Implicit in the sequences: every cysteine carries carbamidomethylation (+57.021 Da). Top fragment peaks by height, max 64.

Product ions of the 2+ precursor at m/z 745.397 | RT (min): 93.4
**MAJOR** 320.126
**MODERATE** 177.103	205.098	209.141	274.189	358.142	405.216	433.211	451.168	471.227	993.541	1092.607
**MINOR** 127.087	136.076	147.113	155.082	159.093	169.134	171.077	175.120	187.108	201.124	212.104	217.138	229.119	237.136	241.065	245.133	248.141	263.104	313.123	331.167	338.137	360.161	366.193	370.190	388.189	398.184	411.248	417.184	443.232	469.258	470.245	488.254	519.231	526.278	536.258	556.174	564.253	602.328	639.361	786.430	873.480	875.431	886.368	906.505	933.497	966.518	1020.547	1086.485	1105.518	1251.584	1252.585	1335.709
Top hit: GPGWVSYQLLDVR (confidence 0.99)
Molecular formula: C69H104N18O19 | Calculated mass: 1488.7725 Da | Backbone bonds with an ion: 7 of 12 | Source protein: Intercellular adhesion molecule 4 (ICAM4, Q14773) | Location: 93-105 | Precursor neutral mass: 1488.779 Da | Stretches of unproven order: G1-P2, Y7-D11
Peak identities: 127.087 = a2, 136.076 = Imm-Y, 155.082 = b2, 159.093 = Imm-W, 175.120 = y1, 212.104 = b3, 274.189 = y2, 370.190 = a4, 398.184 = b4, 906.505 = y7, 993.541 = y8, 1092.607 = y9, 1335.709 = y11

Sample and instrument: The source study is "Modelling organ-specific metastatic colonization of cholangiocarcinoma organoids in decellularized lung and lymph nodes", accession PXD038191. The origin of the sample is Homo sapiens. The sample: material: decellularized lung tissue. Proteins were proteolysed with trypsin. Instrument: Orbitrap Fusion Lumos, HCD.